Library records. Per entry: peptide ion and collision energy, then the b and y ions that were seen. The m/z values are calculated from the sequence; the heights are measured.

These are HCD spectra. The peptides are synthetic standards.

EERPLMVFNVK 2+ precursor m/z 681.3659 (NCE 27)
(1116.55,100%) = b9
(147.11,91%) = y1
(616.84,86%) = y10 2+
(855.44,60%) = b7
(1215.62,59%) = b10
(1002.51,54%) = b8
(558.78,47%) = b9 2+
(246.18,35%) = y2
(552.32,25%) = y9 2+
(415.19,24%) = b3
(625.33,22%) = b5

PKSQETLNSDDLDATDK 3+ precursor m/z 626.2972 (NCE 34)
(549.25,100%) = y5
(777.36,83%) = y7
(979.42,76%) = y9
(434.22,72%) = y4
(892.39,63%) = y8
(662.34,61%) = y6
(1093.46,59%) = y10
(671.34,53%) = b6
(363.19,46%) = y3
(784.42,44%) = b7
(262.14,34%) = y2
(226.15,33%) = b2
(570.29,22%) = b5
(147.11,18%) = y1
(898.46,15%) = b8
(441.25,13%) = b4
(336.17,11%) = b6 2+
(449.74,9%) = b8 2+
(608.28,9%) = b11 2+
(1206.55,7%) = y11
(493.25,6%) = b9 2+
(392.71,5%) = b7 2+
(1215.55,5%) = b11
(313.19,5%) = b3
(550.76,4%) = b10 2+
(985.49,3%) = b9
(331.67,2%) = y6 2+
(1100.52,2%) = b10
(1307.60,2%) = y12
(285.65,1%) = b5 2+
(221.13,1%) = b4 2+

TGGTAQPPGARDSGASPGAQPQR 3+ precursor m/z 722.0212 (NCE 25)
(824.91,100%) = y17 2+
(516.24,15%) = b6
(888.94,13%) = y18 2+
(924.46,7%) = y19 2+
(776.38,7%) = y16 2+
(753.40,7%) = y7
(377.20,6%) = y7 2+
(388.18,5%) = b5
(317.15,4%) = b4
(706.33,3%) = b16 2+
(710.35,2%) = b8
(420.72,2%) = y8 2+
(400.23,1%) = y3
(840.43,1%) = y8
(159.08,1%) = b2
(216.10,1%) = b3
(656.35,1%) = y6
(1411.66,1%) = b16
(1003.49,1%) = y21 2+
(974.98,1%) = y20 2+
(663.83,1%) = y13 2+
(727.86,1%) = y15 2+
(662.82,1%) = b15 2+
(1055.52,1%) = y11
(613.29,1%) = b7
(528.29,1%) = y4
(1032.00,1%) = y22 2+
(699.35,1%) = y14 2+
(754.86,1%) = b17 2+
(598.79,1%) = b13 2+
(1170.55,1%) = y12
(627.30,1%) = b14 2+

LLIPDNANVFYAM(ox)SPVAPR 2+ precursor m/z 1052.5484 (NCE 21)
(882.92,100%) = y16 2+
(939.46,15%) = y17 2+
(227.18,15%) = b2
(1154.57,12%) = y10
(272.17,9%) = y2
(1007.50,8%) = y9
(844.43,7%) = y8
(1764.84,7%) = y16
(340.26,7%) = b3
(626.36,5%) = y6
(950.53,5%) = b9
(343.21,5%) = y3
(539.33,5%) = y5
(1367.68,4%) = y12
(773.40,3%) = y7
(737.42,3%) = b7
(1097.60,3%) = b10
(1253.63,3%) = y11
(1438.71,2%) = y13
(1260.66,2%) = b11
(1552.76,1%) = y14
(175.12,1%) = y1
(1331.70,1%) = b12
(666.38,1%) = b6
(552.34,1%) = b5

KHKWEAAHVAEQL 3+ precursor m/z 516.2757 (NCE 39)
(494.76,100%) = b8 2+
(132.10,61%) = y1
(266.16,46%) = b2
(544.29,26%) = b9 2+
(579.81,17%) = b10 2+
(851.45,14%) = b7
(644.33,9%) = b11 2+
(988.51,7%) = b8
(426.23,7%) = b7 2+
(394.26,5%) = b3
(780.42,3%) = b6
(709.38,3%) = b5
(260.16,2%) = y2
(1087.58,2%) = b9
(696.37,2%) = y6
(390.71,1%) = b6 2+
(389.20,1%) = y3

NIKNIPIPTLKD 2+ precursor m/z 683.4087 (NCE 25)
(783.46,100%) = y7
(573.32,99%) = y5
(569.85,82%) = y10 2+
(583.36,74%) = b5
(793.49,63%) = b7
(1010.59,52%) = y9
(262.14,41%) = y2
(1138.68,33%) = y10
(228.13,33%) = b2
(1104.68,25%) = b10
(470.27,22%) = b4
(356.23,19%) = b3
(896.55,17%) = y8
(626.39,16%) = y11 2+
(991.59,11%) = b9
(375.22,11%) = y3
(496.30,6%) = b9 2+
(616.89,4%) = b11 2+
(476.27,4%) = y4
(686.41,4%) = y6
(680.41,4%) = b6
(445.78,3%) = b8 2+
(134.04,3%) = y1
(552.84,2%) = b10 2+

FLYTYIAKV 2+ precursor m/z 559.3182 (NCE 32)
(857.48,100%) = y7
(261.16,57%) = b2
(694.41,31%) = y6
(246.18,30%) = y2
(317.22,29%) = y3
(593.37,20%) = y5
(430.30,19%) = y4
(970.56,15%) = y8
(118.09,8%) = y1
(872.46,7%) = b7

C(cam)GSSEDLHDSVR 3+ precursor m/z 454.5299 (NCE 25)
(572.77,100%) = y10 2+
(601.28,85%) = y11 2+
(363.70,76%) = y6 2+
(529.25,72%) = y9 2+
(476.25,47%) = y4
(307.16,41%) = y5 2+
(485.73,31%) = y8 2+
(613.31,27%) = y5
(421.21,23%) = y7 2+
(218.06,22%) = b2
(636.19,17%) = b6
(305.09,16%) = b3
(361.22,13%) = y3
(175.12,8%) = y1
(841.42,7%) = y7
(726.39,5%) = y6
(443.67,5%) = b8 2+
(521.17,2%) = b5
(749.28,2%) = b7
(970.46,2%) = y8
(501.19,2%) = b9 2+
(392.12,2%) = b4
(274.19,1%) = y2

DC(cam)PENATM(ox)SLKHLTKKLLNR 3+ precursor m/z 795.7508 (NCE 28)
(1055.59,100%) = y18 2+
(276.06,47%) = b2
(942.55,23%) = y16 2+
(1007.07,18%) = y17 2+
(850.01,16%) = y14 2+
(175.12,15%) = y1
(885.52,13%) = y15 2+
(561.86,6%) = y9 2+
(502.16,6%) = b4
(872.57,6%) = y7
(643.42,6%) = y5
(799.48,5%) = y13 2+
(515.33,4%) = y4
(625.91,4%) = y10 2+
(402.25,3%) = y3

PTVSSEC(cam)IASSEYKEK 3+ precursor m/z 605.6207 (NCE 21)
(808.88,100%) = y14 2+
(859.40,53%) = y15 2+
(759.34,49%) = y13 2+
(870.42,27%) = y7
(199.11,27%) = b2
(761.31,25%) = b7
(941.46,24%) = y8
(601.28,23%) = b6
(471.23,18%) = y8 2+
(783.39,14%) = y6
(715.83,14%) = y12 2+
(435.71,13%) = y7 2+
(392.20,12%) = y6 2+
(147.11,10%) = y1
(874.40,8%) = b8
(298.18,8%) = b3
(834.87,6%) = b15 2+
(567.31,6%) = y4
(696.36,6%) = y5
(607.79,5%) = y10 2+
(945.43,5%) = b9
(527.77,4%) = y9 2+
(672.31,4%) = y11 2+